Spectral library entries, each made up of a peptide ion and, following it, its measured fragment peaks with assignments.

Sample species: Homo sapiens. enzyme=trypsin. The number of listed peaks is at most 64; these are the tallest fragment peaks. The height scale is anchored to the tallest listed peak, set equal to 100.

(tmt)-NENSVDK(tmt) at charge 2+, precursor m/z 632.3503
110.072 10
157.527 3
173.128 14
173.149 11
176.160 6
186.152 5
188.160 6
201.123 10
230.148 4
230.170 100 whole tag
244.447 3
248.179 3
249.444 2
252.135 3
262.181 2
313.244 3
316.219 5 a1
321.691 3
330.236 3
340.536 3
344.213 22 b1
358.228 4
376.276 75 y1
445.261 16 a2
473.255 20 b2
491.303 15 y2
504.335 5
536.372 5
548.602 3
559.288 3
587.299 13 b3
590.366 3 y3
623.838 3 precursor-NH3++
634.297 3
646.331 4
674.327 14 b4
677.406 9 y4
745.400 3 a5
760.409 5
773.403 10 b5
791.444 4 y5
820.364 4
888.427 37 b6
906.443 5
949.391 3
989.197 3
1034.533 10
1088.560 5
1091.562 9
1105.583 16
1109.567 27
Match probability: 99%

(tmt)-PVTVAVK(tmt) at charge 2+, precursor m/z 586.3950
110.072 58
116.762 2
137.903 2
173.150 9
175.120 3
176.160 8
181.331 2
186.153 5
188.160 13
195.808 2
197.129 3
230.148 4
230.170 100 whole tag
327.222 3 b1
376.275 52 y1
398.296 21 a2
426.291 30 b2
475.344 26 y2
499.342 4 a3
509.329 4 b3-H2O
527.341 31 b3
546.382 34 y3
580.251 11
598.412 4 a4
608.399 9 b4-H2O
626.408 23 b4
645.449 19 y4
669.441 4
697.446 37 b5
746.501 26 y5
768.509 3
773.942 3
796.513 21 b6
893.406 3
942.618 19
1013.653 14
1016.665 23
Match probability: 99%